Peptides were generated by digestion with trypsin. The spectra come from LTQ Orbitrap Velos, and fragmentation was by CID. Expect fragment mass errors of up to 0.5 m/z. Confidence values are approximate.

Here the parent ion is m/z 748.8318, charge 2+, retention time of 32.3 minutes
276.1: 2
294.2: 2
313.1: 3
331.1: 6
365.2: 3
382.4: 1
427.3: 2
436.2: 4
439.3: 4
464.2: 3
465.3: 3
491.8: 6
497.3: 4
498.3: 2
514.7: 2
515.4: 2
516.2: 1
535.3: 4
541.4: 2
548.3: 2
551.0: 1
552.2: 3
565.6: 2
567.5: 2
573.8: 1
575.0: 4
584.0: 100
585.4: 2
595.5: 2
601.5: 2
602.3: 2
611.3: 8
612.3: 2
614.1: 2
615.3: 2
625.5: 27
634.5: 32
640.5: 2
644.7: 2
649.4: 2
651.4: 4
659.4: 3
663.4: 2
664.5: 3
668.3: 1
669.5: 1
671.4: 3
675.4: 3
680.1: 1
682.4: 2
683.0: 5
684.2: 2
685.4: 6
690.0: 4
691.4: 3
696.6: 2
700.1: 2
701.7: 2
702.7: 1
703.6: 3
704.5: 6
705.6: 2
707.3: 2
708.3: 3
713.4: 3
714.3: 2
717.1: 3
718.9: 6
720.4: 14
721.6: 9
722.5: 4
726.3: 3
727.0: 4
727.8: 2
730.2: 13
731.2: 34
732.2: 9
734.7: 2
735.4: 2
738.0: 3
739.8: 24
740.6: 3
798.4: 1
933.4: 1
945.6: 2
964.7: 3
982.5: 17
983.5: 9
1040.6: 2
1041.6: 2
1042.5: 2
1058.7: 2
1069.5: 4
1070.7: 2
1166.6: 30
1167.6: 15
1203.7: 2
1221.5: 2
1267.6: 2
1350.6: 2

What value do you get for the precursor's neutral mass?
By the relation M = (m/z − 1.00728) × 2, M is 1495.649 Da.

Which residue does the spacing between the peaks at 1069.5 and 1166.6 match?
The residue matching the gap of 97.1 is proline (P), residue mass 97.1.

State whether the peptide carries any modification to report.
Yes. Reportable: oxidation on M8.

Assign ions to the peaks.
m/z 439.3: y3
m/z 552.2: y4
m/z 982.5: y8
m/z 491.8: y8++
m/z 1069.5: y9
m/z 1166.6: y10
m/z 584.0: y10++
m/z 634.5: y11++
m/z 691.4: y12++
m/z 331.1: b3
m/z 625.5: y11-H2O++
m/z 313.1: b3-H2O
m/z 497.3: b5-H2O
m/z 651.4: b7-H2O
m/z 1041.6: b10-NH3
m/z 1203.7: b11-H2O
m/z 739.8: parent-H2O++
m/z 983.5: y8 13C
m/z 1167.6: y10 13C

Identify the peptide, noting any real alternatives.
DNTPSPGM[+15.9949]ELYEK (prob. 99%)

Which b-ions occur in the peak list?
b3.

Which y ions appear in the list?
y3, y4, y8, y9, y10, y11 and y12.

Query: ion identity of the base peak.
m/z 584.0 corresponds to y10++, i.e. the last 10 residues (PSPGMELYEK), charge 2+.

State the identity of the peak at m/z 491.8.
m/z 491.8 represents y8++, namely the last 8 residues (PGMELYEK), charge 2+.